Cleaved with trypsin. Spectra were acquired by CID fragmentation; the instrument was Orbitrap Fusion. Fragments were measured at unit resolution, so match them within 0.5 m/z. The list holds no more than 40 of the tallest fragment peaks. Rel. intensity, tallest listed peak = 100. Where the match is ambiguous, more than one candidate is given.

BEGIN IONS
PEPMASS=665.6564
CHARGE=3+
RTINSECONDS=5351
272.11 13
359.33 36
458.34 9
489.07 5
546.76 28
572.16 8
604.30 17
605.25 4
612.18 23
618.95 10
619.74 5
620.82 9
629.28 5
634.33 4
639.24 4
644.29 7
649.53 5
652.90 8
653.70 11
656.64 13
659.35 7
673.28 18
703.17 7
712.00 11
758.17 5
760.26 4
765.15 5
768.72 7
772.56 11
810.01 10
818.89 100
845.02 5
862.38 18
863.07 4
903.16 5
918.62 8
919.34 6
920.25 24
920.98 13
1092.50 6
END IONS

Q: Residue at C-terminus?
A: Arginine, R.

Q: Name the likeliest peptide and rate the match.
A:
- (tmt)-TLC(cam)PDEM(ox)MVTNVSPR | 95%

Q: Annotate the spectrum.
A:
y2: 272.11
y3: 359.33
y4: 458.34
y5: 572.16
y6: 673.28
y7: 772.56
b3: 604.30
b7: 1092.50
b7²⁺: 546.76
b8²⁺: 612.18
b12²⁺: 818.89
b13²⁺: 862.38
b9-H2O²⁺: 652.90
b12-H2O²⁺: 810.01
b3 13C: 605.25

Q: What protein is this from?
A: dihydropyrimidine dehydrogenase (NADP(+)) (PAPYR_7651, A0ABQ8UI72), residues 561 to 575.

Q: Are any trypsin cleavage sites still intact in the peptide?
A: None.

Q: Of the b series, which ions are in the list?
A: b3, b7, b8, b12 and b13.

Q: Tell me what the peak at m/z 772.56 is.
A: The ion at m/z 772.56 is y7, corresponding to the last 7 residues (VTNVSPR), charge 1+.